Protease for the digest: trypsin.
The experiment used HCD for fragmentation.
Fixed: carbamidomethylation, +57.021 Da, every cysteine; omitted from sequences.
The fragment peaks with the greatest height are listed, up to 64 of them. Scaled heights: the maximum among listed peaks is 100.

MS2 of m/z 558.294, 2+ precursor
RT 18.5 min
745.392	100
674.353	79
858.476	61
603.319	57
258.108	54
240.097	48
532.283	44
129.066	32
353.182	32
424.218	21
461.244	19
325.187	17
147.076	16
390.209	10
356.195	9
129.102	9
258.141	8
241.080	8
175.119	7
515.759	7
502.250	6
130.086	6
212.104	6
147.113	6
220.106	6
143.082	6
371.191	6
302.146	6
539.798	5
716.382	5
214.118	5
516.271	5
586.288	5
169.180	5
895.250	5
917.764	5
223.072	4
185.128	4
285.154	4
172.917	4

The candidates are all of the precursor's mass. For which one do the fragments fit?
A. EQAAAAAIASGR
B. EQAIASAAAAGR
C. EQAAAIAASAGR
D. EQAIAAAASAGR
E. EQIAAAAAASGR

Option E: EQIAAAAAASGR. Matched b and y ions per candidate: 4 for A, 5 for B, 6 for C, 8 for D and 10 for E.

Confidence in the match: near certain
Ions assigned:
* 143.082 = internal-AA
* 175.119 = y1+
* 185.128 = internal-IA
* 214.118 = internal-AAA
* 240.097 = b2-H2O+
* 241.080 = b2-NH3+
* 258.108 = b2+
* 285.154 = internal-AAAA
* 302.146 = y3-NH3+
* 353.182 = b3-H2O+
* 371.191 = b3+
* 390.209 = y4+
* 424.218 = b4-H2O+
* 461.244 = y5+
* 532.283 = y6+
* 586.288 = y7-NH3+
* 603.319 = y7+
* 674.353 = y8+
* 745.392 = y9+
* 858.476 = y10+